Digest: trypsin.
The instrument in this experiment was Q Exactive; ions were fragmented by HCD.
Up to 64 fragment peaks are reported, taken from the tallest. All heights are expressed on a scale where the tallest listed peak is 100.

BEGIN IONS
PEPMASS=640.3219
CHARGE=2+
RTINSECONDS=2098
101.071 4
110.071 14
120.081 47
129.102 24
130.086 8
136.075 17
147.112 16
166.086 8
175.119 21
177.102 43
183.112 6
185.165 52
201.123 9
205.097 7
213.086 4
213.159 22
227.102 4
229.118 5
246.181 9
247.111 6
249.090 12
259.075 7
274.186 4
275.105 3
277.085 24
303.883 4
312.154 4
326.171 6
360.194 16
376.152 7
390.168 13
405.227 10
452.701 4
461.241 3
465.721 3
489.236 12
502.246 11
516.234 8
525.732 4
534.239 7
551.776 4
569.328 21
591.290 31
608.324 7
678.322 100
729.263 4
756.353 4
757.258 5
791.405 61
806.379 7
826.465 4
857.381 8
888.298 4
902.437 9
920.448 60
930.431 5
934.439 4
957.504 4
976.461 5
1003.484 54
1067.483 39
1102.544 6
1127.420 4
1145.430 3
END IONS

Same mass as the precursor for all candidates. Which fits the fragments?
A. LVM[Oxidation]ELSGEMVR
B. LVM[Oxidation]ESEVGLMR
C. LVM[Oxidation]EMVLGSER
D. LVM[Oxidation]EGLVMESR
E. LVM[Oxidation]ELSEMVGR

A, which is LVM[Oxidation]ELSGEMVR. Count the b and y ions that match: 12 for A, 8 for B, 8 for C, 8 for D and 10 for E.

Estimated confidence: very strong
Labelled peaks:
* 678.322 = y6
* 791.405 = y7
* 920.448 = y8
* 1003.484 = y9-CH4SO
* 185.165 = a2
* 1067.483 = y9
* 591.290 = y5
* 277.085 = int(M[Oxidation]E)
* 213.159 = b2
* 175.119 = y1
* 360.194 = b3
* 390.168 = int(M[Oxidation]EL)
* 249.090 = int(M[Oxidation]E-CO)
* 489.236 = b4
* 502.246 = y9-CH4SO^2
* 405.227 = y3
* 902.437 = y8-H2O
* 201.123 = int(LS)
* 608.324 = precursor-CH4SO^2
* 259.075 = int(M[Oxidation]E-H2O)
* 534.239 = y9^2
* 376.152 = int(VM[Oxidation]E)
* 247.111 = int(VM[Oxidation])
* 183.112 = int(LS-H2O)
* 525.732 = y9-NH3^2
* 274.186 = y2
* 461.241 = a4